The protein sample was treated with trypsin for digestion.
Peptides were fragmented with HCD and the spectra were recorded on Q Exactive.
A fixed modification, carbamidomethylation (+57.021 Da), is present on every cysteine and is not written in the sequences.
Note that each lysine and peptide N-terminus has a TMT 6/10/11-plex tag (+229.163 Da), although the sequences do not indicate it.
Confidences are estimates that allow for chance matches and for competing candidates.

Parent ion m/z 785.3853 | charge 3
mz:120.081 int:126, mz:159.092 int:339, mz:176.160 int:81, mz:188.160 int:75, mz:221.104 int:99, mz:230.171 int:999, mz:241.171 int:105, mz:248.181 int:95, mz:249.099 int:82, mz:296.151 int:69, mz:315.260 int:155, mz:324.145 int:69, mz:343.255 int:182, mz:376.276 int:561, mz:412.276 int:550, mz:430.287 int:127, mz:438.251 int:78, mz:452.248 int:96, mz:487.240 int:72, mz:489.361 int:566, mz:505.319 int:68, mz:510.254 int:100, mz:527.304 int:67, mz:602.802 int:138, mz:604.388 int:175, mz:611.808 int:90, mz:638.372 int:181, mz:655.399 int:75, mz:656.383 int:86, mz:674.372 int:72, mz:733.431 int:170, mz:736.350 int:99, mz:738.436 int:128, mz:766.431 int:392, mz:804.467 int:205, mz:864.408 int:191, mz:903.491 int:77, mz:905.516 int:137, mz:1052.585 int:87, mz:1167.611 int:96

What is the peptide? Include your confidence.
IS[Phospho]PEQHWDFTAEDLK
Match probability: 90%

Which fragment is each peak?
376.276  y1
489.361  y2
604.388  y3
733.431  y4
804.467  y5
905.516  y6
1052.585  y7
1167.611  y8
343.255  b1
510.254  b2
736.350  b4
864.408  b5
412.276  b2-H3PO4
638.372  b4-H3PO4
766.431  b5-H3PO4
903.491  b6-H3PO4
452.248  b6-H3PO4++
602.802  b8-H3PO4++
315.260  a1
296.151  int HW-CO
324.145  int HW
120.081  imm(F)
159.092  imm(W)
230.171  whole tag

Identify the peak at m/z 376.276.
That's y1 at m/z 376.276, in other words the last residue (K), charge 1+.

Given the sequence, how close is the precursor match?
Error -2.4 ppm vs. calculated m/z 785.3872.

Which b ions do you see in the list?
b1, b2, b4 and b5.

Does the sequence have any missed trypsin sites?
No missed sites.